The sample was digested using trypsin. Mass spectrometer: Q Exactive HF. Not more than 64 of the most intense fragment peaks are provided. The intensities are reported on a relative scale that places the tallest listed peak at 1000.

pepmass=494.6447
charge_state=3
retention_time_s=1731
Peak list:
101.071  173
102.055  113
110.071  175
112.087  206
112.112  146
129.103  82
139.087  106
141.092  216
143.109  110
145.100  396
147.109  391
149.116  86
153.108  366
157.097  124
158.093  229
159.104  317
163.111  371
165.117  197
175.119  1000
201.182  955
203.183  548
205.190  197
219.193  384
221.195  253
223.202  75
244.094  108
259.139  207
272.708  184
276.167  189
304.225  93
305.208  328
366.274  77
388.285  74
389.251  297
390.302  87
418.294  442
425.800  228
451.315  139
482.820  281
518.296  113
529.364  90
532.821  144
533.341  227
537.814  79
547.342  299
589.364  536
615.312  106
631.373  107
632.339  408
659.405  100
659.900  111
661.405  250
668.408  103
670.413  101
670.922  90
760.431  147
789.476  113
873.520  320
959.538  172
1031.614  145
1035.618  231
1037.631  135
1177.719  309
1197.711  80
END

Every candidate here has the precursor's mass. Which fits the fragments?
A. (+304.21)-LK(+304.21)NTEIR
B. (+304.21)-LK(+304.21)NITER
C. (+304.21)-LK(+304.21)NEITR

C, sequence (+304.21)-LK(+304.21)NEITR.

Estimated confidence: high
Peak annotations:
imm. E: 102.055
imm. R-NH3: 112.087
y1-NH3+: 158.093
y1+: 175.119
y2-NH3+: 259.139
y2+: 276.167
y3+: 389.251
a1+: 390.302
b1+: 418.294
b2++: 425.800
b3++: 482.820
y4+: 518.296
y6++: 532.821
b4++: 547.342
y5-NH3+: 615.312
y5+: 632.339
K(+304.21)NEI internal: 789.476